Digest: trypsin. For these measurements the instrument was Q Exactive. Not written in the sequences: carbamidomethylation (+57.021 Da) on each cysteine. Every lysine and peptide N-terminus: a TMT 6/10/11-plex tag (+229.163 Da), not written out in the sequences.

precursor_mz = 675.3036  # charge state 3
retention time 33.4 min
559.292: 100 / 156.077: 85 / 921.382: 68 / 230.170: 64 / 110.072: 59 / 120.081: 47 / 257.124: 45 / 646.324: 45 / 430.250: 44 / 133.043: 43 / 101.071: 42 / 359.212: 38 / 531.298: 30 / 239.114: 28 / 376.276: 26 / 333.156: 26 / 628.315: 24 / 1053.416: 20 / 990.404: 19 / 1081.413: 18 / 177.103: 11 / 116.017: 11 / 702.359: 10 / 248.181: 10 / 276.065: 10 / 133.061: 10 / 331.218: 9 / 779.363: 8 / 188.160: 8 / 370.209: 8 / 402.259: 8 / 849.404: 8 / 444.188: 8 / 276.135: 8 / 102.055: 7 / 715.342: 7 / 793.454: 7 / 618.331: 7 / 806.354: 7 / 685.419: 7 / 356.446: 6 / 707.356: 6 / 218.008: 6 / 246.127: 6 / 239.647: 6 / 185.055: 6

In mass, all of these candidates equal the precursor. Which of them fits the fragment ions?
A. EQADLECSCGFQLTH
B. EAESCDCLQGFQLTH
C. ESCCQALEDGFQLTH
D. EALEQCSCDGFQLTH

Answer: B
The b and y ions that match come to 5 for A, 11 for B, 5 for C and 6 for D.

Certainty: almost certain, 99%
Fragment ions:
559.292: b3
156.077: y1
921.382: b6
230.170: cleaved tag
110.072: imm(H)
120.081: imm(F)
257.124: y2
646.324: b4
430.250: b2
133.043: imm(C(cam))
101.071: imm(Q)
359.212: b1
531.298: a3
239.114: y2-H2O
333.156: int(QGF)
628.315: b4-H2O
1053.416: a7
1081.413: b7
702.359: y6
276.065: int(CD)
331.218: a1
370.209: y3
402.259: a2
276.135: int(FQ)
102.055: imm(E)
618.331: a4
806.354: b5